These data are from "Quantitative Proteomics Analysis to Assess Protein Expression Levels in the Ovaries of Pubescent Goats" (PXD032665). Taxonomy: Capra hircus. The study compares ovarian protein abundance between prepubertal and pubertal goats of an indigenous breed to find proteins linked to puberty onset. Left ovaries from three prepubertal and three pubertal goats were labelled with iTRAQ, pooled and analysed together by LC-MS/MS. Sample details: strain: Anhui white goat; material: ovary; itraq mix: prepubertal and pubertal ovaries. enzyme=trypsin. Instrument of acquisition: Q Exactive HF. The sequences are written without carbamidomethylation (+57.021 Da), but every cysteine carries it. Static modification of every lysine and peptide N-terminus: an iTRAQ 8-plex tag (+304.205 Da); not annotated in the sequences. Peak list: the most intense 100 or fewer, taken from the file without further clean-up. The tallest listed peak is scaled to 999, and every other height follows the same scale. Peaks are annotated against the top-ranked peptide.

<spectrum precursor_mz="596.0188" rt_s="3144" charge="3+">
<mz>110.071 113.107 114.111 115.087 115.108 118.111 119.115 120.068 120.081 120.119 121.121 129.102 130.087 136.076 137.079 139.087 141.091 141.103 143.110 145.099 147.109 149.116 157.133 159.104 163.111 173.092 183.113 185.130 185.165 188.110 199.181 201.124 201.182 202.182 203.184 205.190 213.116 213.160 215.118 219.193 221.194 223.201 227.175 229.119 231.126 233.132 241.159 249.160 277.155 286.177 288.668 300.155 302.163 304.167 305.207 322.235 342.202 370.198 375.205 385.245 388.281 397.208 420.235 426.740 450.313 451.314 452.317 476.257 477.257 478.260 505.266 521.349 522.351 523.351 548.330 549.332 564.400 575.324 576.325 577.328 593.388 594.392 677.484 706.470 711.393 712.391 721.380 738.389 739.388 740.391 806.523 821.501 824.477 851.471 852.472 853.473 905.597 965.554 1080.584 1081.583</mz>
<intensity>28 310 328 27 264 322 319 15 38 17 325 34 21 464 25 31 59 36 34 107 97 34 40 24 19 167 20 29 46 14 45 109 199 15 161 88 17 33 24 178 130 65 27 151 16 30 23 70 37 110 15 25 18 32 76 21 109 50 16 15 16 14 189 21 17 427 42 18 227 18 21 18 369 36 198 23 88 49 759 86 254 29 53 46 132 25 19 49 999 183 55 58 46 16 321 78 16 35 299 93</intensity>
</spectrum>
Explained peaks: y1 451.314, y2 522.351, y3 593.388, y4 706.470, y5 821.501, b1 420.235, b2 477.257, b3 576.325, b4 739.388, b5 852.472, b6 965.554, b7 1080.584, b4-H2O 721.380, a3 548.330, a4 711.393, a5 824.477, internal IL-CO 199.181, internal LD-CO 201.124, internal IL 227.175, internal LD 229.119, internal YI-CO 249.160, internal YI 277.155, internal DLA 300.155, internal ILD 342.202, internal YILD 505.266, Y immonium 136.076, reporter ion 113.107, reporter ion 114.111, reporter ion 115.108, reporter ion 118.111, reporter ion 119.115, reporter ion 120.119, reporter ion 121.121, Y immonium isotope 137.079, y1 isotope 452.317, b2 isotope 478.260, y2 isotope 523.351, a3 isotope 549.332, b3 isotope 577.328, y3 isotope 594.392, a4 isotope 712.391, b4 isotope 740.391, b5 isotope 853.473, b7 isotope 1081.583
Candidates, best first:
#1 DGVYILDLAAK (prob. 0.99)
Modifications: only the fixed ones | Formula: C68[13C]14H136N18[15N]2O23 | Calculated monoisotopic mass: 1785.0498 Da | Explained intensity: 75% | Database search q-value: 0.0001 | Taxon: Capra hircus | Stretches of unproven order: none